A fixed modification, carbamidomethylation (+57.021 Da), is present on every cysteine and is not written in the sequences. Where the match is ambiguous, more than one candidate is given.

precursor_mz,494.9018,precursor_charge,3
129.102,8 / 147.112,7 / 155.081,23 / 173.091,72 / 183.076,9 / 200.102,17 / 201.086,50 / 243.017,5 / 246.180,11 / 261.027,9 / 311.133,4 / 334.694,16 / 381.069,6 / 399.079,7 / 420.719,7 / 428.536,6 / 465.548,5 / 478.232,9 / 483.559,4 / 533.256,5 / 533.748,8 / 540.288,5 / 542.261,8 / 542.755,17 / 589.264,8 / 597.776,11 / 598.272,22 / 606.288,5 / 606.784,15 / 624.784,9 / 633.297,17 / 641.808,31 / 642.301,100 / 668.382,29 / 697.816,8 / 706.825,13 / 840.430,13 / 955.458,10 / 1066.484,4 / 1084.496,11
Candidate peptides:
#1 AEAQENGDHREVK	near certain, 99%
Mods: none | Formula: C59H95N21O24 | Intensity explained: 54% | Backbone bonds with an ion: 7 of 12 | Observed mass: 1481.684 Da
Fragment annotation: a2 at 173.091 | b2 at 201.086 | y11^2 at 641.808 | y5 at 668.382 | y11-17^2 at 633.297 | internal AQ at 200.102 | y5^2 at 334.694 | y7 at 840.430 | y10-17^2 at 597.776 | y2 at 246.180 | b2-18 at 183.076 | y12-17^2 at 697.816 | y1-18 at 129.102 | y9-17^2 at 533.748 | y9^2 at 542.261 | y7^2 at 420.719 | y1 at 147.112 | y10^2 at 606.288 | y9-18^2 at 533.256 | y9-17 at 1066.484

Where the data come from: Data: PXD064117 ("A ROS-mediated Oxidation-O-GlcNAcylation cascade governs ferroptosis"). The material is from Homo sapiens. The study examines how ferroptosis-induced reactive oxygen species oxidise and activate O-GlcNAc transferase (OGT), which O-GlcNAcylates FOXK2 to drive SLC7A11 transcription and ferroptosis resistance in hepatocellular carcinoma. Immunoprecipitated FOXK2 and gel-purified OGT were digested and analysed by LC-MS/MS to map O-GlcNAcylation and oxidation sites. Sample details: material: immunoprecipitated FOXK2 protein; extract: FOXK2 immunoprecipitation, S-Trap digest. Protease used: trypsin. MS instrument: Orbitrap Fusion Lumos | fragmentation: HCD.